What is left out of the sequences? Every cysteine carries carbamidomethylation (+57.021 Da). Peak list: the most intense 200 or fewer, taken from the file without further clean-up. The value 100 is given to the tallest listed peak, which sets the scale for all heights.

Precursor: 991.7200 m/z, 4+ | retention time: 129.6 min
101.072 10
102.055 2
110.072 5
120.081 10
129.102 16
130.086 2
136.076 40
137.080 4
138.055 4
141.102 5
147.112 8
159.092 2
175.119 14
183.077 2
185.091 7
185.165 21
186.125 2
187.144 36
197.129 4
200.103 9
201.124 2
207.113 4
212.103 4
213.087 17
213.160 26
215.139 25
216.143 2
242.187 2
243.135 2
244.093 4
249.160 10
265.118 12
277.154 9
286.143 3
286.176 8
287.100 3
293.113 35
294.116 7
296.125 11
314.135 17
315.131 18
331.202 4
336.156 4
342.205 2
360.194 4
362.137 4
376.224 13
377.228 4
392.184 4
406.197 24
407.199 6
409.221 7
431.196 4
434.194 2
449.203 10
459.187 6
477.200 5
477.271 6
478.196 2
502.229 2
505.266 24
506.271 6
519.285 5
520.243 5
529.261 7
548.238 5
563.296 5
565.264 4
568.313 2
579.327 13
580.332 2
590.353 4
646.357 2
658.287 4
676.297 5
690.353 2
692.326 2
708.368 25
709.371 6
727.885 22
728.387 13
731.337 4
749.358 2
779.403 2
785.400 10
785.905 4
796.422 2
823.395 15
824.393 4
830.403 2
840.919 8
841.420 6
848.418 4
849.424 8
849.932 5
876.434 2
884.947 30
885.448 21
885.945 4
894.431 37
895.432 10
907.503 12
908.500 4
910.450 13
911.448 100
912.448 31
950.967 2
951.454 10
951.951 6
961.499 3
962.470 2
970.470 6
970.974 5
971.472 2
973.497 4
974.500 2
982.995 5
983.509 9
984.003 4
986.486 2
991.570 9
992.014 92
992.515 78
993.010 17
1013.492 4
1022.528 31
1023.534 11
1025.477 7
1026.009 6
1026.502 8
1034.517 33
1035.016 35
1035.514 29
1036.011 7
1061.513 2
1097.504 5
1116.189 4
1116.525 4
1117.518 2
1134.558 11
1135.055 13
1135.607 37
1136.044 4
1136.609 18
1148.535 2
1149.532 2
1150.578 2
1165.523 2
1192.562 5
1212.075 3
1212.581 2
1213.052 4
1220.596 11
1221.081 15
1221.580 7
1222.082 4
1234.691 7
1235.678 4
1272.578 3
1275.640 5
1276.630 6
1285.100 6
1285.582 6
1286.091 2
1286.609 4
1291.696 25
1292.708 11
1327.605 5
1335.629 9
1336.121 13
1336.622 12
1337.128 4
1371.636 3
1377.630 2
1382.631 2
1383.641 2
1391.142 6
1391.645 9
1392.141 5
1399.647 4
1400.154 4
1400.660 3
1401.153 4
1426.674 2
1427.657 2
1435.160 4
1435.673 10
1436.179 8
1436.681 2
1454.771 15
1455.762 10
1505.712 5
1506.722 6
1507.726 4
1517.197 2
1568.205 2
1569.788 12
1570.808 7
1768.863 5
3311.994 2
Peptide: VLYEIPDTYAQ(deam)TEGDAEPPRPDAGGPNSDFNTRLEK
Probability: 0.45
Other candidates: VLYEIPDTYAQTEGDAEPPRPDAGGPNSDFNTRLEK as its M+1 isotope (0.45)
Deamidation and a 13C precursor both add about 1 Da.
Protein: Proline-rich protein 15-like protein (PRR15L, Q9BU68)
Residues: 22-57
Observed mass: 3962.851 Da
Identified fragments (top candidate): [(147.11, "y1"), (907.50, "y7"), (1022.53, "y8"), (1505.71, "y14"), (1034.52, "y19++"), (1134.56, "y21++"), (1220.60, "y23++"), (1285.10, "y24++"), (1335.63, "y25++"), (1435.67, "y27++"), (1517.20, "y28++"), (1116.19, "y31+++"), (213.16, "b2"), (376.22, "b3"), (505.27, "b4"), (1192.56, "b33+++"), (129.10, "y1-H2O"), (130.09, "y1-NH3"), (1026.01, "y19-NH3++"), (1212.08, "y23-NH3++"), (1391.14, "y26-H2O++"), (1426.67, "y27-H2O++"), (1276.63, "b11-H2O"), (1506.72, "b13-H2O"), (1221.08, "b22-H2O++"), (1285.58, "b24-NH3++"), (185.17, "a2"), (477.27, "a4"), (212.10, "internal GGP"), (244.09, "internal GDA"), (296.13, "internal PDT-H2O"), (314.14, "internal PDT"), (336.16, "internal TYA"), (406.20, "internal LYE"), (477.20, "internal PDTY"), (478.20, "internal DFNT"), (519.29, "internal LYEI"), (548.24, "internal PDTYA"), (563.30, "internal PPRPD"), (102.06, "Imm-E"), (120.08, "Imm-F"), (136.08, "Imm-Y"), (137.08, "Imm-Y iso1"), (377.23, "b3 iso1"), (407.20, "internal LYE iso1"), (506.27, "b4 iso1"), (908.50, "y7 iso1"), (1023.53, "y8 iso1"), (1026.50, "y19-NH3++ iso1"), (1035.02, "y19++ iso1"), (1035.51, "y19++ iso2"), (1036.01, "y19++ iso3"), (1116.53, "y31+++ iso1"), (1135.06, "y21++ iso1"), (1212.58, "y23-NH3++ iso1"), (1221.58, "b22-H2O++ iso1"), (1222.08, "b22-H2O++ iso2"), (1286.09, "b24-NH3++ iso1"), (1336.12, "y25++ iso1"), (1336.62, "y25++ iso2"), (1337.13, "y25++ iso3"), (1391.65, "y26-H2O++ iso1"), (1392.14, "y26-H2O++ iso2"), (1436.18, "y27++ iso1"), (1436.68, "y27++ iso2"), (1507.73, "b13-H2O iso1")]

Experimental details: Sample origin: Homo sapiens. The protein sample was treated with trypsin for digestion. How were the ions fragmented? By HCD.